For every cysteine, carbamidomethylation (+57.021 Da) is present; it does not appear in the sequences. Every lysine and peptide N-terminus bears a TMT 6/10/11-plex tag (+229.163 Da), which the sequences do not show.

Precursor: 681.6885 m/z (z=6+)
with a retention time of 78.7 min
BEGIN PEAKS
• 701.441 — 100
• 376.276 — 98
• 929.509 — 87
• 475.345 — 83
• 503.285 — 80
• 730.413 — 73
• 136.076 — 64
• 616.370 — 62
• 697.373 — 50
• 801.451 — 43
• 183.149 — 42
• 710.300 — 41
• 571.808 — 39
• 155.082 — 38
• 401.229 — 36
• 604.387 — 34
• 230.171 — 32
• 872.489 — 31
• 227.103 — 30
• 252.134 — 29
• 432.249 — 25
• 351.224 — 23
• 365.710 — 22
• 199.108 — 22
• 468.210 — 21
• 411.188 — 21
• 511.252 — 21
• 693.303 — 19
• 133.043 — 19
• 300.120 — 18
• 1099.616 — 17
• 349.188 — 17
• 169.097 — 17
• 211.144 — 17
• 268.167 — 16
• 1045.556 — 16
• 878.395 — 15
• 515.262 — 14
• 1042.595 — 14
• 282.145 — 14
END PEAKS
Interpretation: AMAINAAGIGPPSEPSDPAVAGDPIYPPGPPSCPEVK (prob. 90%)
Elemental formula: C176[13C]8H288N42[15N]2O56S2; Calculated mass: 4084.0691 Da; Precursor mass error: +4.5 ppm; Intensity explained: 90%; Bond coverage: 16 of 36; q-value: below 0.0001; From protein: Titin (Ttn, A2ASS6); Position in protein: 17467-17503; Species: Mus musculus; Order not shown by the fragments: A1-M2, P11-Y26, P27-G29, P31-C33
Matched peaks: {"133.043": "imm C(cam)", "136.076": "imm Y", "155.082": "internal GP", "169.097": "internal PA", "183.149": "internal PI-CO", "199.108": "internal EP-CO", "211.144": "internal PI", "227.103": "internal EP", "230.171": "cleaved tag", "252.134": "internal GPP", "268.167": "internal IGP", "282.145": "internal PPS", "300.120": "internal PSD", "349.188": "internal PPGP", "351.224": "y4++", "376.276": "y1+", "411.188": "internal PPSE", "432.249": "b2+", "468.210": "internal PSDPA", "475.345": "y2+", "503.285": "b3+", "511.252": "internal PAVAGD", "571.808": "y8++", "604.387": "y3+", "616.370": "b4+", "697.373": "y11++", "701.441": "y4+", "730.413": "b5+", "801.451": "b6+", "872.489": "b7+", "929.509": "b8+", "1042.595": "b9+", "1045.556": "y7+", "1099.616": "b10+"}

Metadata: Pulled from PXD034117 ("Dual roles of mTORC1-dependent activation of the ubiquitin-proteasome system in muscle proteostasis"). Sampled organism(s): Mus musculus. Sample conditions: material: skeletal muscle. The sample was digested using trypsin. Spectra were acquired on Q Exactive HF.